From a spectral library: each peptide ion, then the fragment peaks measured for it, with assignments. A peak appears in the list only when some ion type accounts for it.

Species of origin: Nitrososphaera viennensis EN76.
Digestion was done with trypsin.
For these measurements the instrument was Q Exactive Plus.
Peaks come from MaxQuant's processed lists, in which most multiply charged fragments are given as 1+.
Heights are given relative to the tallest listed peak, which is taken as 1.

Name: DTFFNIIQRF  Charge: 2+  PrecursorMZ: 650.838
BEGIN PEAKS
120.081 = 1.000 <immonium F>
346.139 = 0.293 <b_3-H2O>
450.246 = 0.058 <y_3>
563.329 = 0.252 <y_4>
676.413 = 0.077 <y_5>
790.455 = 0.256 <y_6>
937.517 = 0.272 <y_7>
END PEAKS
Estimated confidence: 0.99

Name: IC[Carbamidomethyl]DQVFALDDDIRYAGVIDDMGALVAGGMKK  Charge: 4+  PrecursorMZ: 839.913
BEGIN PEAKS
244.092 = 0.712 <DQ internal>
246.126 = 0.096 <a_2>
247.145 = 0.093 <VF internal>
274.122 = 0.479 <b_2>
275.209 = 0.113 <y_2>
276.064 = 0.185 <C[Carbamidomethyl]D internal>
343.160 = 0.354 <DQV internal>
344.145 = 0.292 <LDD internal>
389.151 = 0.233 <b_3>
404.124 = 0.541 <C[Carbamidomethyl]DQ internal>
503.191 = 0.308 <C[Carbamidomethyl]DQV internal>
517.211 = 0.107 <b_4>
520.291 = 0.289 <y_5>
591.325 = 0.821 <y_6>
616.276 = 0.156 <b_5>
690.400 = 0.619 <y_7>
803.479 = 0.417 <y_8>
874.510 = 0.072 <y_9>
931.537 = 1.000 <y_10>
1205.589 = 0.133 <y_23++>
1292.618 = 0.177 <y_13>
1297.657 = 0.087 <y_25++>
1405.729 = 0.135 <y_14>
1420.703 = 0.070 <y_27++>
END PEAKS
Estimated confidence: 0.99